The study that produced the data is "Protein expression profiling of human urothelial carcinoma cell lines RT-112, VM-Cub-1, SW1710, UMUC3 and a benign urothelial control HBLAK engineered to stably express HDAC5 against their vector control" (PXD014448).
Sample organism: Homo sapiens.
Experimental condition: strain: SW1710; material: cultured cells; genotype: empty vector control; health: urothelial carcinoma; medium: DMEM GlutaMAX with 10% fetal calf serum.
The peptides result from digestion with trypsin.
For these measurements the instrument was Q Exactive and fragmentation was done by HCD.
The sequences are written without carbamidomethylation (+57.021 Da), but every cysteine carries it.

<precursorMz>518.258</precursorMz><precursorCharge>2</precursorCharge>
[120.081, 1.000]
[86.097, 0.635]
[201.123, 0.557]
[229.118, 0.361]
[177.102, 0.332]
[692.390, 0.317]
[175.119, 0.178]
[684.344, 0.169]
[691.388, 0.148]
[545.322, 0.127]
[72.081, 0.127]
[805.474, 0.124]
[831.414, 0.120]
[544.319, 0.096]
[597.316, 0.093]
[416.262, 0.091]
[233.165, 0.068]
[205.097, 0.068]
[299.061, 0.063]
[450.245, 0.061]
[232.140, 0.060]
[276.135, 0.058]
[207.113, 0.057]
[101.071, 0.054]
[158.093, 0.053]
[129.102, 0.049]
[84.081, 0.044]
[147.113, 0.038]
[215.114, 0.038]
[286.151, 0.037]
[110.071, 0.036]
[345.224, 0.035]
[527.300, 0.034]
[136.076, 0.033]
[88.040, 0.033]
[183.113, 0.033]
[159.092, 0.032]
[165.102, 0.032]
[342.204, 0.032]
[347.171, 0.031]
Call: GFFSFFQR - confident
Modifications: none
Theoretical neutral mass: 1034.4974 Da
Share of listed intensity explained: 39%
Backbone bonds with an ion: 5 of 7
Protein match: Cordon-bleu protein-like 1 (COBLL1, Q53SF7)
Taxon: Homo sapiens
Observed mass: 1034.501 Da
Order not shown by the fragments: G1-F2, F6-Q7
Labelled peaks: 101.07 -> immonium Q, 120.08 -> immonium F, 158.09 -> y1-NH3, 175.12 -> y1, 177.10 -> a2, 205.10 -> b2, 286.15 -> y2-NH3, 450.25 -> y3, 597.32 -> y4, 684.34 -> y5, 831.41 -> y6
Probable second peptide in the scan: DLLFQALGR (2+), giving 229.12 -> b2, 232.14 -> y2, 342.20 -> b3, 345.22 -> y3, 416.26 -> y4, 544.32 -> y5, 691.39 -> y6